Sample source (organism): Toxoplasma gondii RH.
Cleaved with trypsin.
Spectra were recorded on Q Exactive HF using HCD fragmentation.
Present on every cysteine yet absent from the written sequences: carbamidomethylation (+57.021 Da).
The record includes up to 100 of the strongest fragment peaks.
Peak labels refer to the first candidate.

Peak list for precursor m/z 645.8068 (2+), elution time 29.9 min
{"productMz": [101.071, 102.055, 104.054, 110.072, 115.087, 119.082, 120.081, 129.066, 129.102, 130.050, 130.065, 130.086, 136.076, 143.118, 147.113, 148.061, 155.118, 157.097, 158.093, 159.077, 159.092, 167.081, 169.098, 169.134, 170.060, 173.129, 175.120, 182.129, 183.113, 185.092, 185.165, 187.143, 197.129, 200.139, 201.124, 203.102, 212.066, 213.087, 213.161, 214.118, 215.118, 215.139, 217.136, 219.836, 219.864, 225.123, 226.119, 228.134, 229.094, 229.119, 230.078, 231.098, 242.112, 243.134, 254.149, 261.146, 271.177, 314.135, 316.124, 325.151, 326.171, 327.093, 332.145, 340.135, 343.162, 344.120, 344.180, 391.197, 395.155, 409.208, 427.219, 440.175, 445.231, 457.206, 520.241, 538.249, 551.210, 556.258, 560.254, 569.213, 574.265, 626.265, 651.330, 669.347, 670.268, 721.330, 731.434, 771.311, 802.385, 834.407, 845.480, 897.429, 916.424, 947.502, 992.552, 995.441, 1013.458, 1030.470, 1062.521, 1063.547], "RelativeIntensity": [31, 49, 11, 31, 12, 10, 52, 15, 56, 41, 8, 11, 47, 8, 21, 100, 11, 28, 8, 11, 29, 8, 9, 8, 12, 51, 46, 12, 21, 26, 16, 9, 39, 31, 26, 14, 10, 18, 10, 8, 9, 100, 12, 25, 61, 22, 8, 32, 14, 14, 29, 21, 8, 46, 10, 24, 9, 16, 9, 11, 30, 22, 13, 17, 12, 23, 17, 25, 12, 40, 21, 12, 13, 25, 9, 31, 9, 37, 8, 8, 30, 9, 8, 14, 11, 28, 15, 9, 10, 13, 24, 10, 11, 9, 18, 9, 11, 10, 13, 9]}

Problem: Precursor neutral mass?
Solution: Result 1289.599 Da; calc: (m/z − 1.00728) × 2.

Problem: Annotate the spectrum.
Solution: 148.061 y_1, 261.146 y_2, 243.134 b_2, 344.180 b_3, 445.231 b_4, 574.265 b_5, 802.385 b_7, 916.424 b_8, 1030.470 b_9, 130.050 y_1-18, 225.123 b_2-18, 326.171 b_3-18, 427.219 b_4-18, 556.258 b_5-18, 669.347 b_6-18, 1013.458 b_9-17, 102.055 a_1, 215.139 a_2, 314.135 TTE-18 internal, 332.145 TTE internal, 343.162 IDN internal, 344.120 DNN internal, 457.206 IDNN internal

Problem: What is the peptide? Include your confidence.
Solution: ELTTEIDNNIE
Confidence: very strong

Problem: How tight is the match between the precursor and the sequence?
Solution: Calc. m/z 645.8066, error +0.3 ppm.

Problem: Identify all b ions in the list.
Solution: b2, b3, b4, b5, b7, b8 and b9.

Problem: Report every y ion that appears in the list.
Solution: y1 and y2.

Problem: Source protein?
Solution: Keratin, type I cytoskeletal 10 (KRT10, P13645, Homo sapiens), residues 346 to 356.